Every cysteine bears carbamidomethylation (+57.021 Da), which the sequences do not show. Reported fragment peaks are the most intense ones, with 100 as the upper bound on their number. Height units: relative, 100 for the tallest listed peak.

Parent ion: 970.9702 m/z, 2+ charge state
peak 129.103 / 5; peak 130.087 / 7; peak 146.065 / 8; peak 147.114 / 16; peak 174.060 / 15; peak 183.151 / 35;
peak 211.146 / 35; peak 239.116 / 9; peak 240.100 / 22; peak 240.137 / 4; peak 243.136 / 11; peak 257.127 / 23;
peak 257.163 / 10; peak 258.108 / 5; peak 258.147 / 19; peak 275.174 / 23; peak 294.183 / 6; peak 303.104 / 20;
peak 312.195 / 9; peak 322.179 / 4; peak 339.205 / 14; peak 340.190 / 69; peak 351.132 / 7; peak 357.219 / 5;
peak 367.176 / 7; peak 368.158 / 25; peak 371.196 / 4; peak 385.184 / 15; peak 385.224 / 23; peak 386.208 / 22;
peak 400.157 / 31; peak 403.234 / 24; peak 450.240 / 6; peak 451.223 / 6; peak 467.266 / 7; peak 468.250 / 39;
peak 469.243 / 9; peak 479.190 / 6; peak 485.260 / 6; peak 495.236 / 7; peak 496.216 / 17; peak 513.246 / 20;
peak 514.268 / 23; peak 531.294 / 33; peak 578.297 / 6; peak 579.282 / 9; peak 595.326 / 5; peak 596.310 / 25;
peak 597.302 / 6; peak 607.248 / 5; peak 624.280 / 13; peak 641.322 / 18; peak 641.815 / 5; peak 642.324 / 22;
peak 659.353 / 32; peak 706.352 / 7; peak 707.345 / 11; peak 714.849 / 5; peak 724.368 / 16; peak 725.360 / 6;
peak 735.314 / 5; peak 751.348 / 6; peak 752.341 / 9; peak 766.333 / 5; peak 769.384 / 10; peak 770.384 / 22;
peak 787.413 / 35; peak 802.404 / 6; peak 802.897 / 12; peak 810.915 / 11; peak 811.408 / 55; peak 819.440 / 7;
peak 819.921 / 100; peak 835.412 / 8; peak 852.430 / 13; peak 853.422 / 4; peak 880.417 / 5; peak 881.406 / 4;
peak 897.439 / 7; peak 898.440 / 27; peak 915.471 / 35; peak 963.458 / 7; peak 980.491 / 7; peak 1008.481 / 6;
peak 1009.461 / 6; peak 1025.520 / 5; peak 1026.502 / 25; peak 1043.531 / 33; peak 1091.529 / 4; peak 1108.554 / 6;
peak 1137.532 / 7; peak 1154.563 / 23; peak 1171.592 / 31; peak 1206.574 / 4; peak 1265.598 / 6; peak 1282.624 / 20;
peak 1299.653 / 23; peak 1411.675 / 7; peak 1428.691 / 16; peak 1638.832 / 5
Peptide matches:
- QQQQQ(deam)QQQQQQQQQK - high, 95%
PTMs: deamidation on Q5
Chemical formula: C76H125N29O31
Intensity explained: 48%
Backbone bonds with an ion: 13 of 14
From protein: Protein FAM171B (FAM171B, Q6P995)
Location: 43-57
Species: Homo sapiens
Precursor neutral mass: 1939.926 Da
Fragment matches: 147.114 = y1 +K, 275.174 = y2 +Q, 403.234 = y3 +Q, 531.294 = y4 +Q, 659.353 = y5 +Q, 787.413 = y6 +Q, 915.471 = y7 +Q, 1043.531 = y8 +Q, 1171.592 = y9 +Q, 1299.653 = y10 +Q, 1428.691 = y11 +Q(deam), 714.849 = y11++, 257.127 = b2 +QQ, 385.184 = b3 +Q, 513.246 = b4 +Q, 129.103 = y1-H2O, 130.087 = y1-NH3, 257.163 = y2-H2O, 258.147 = y2-NH3, 385.224 = y3-H2O, 386.208 = y3-NH3, 514.268 = y4-NH3, 642.324 = y5-NH3, 770.384 = y6-NH3, 898.440 = y7-NH3, 1026.502 = y8-NH3, 1154.563 = y9-NH3, 1282.624 = y10-NH3, 641.815 = y10-NH3++, 1411.675 = y11-NH3, 239.116 = b2-H2O, 240.100 = b2-NH3, 367.176 = b3-H2O, 368.158 = b3-NH3, 495.236 = b4-H2O, 496.216 = b4-NH3, 624.280 = b5-H2O, 752.341 = b6-H2O

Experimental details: The biological material was derived from Homo sapiens. Method used for fragmentation: HCD.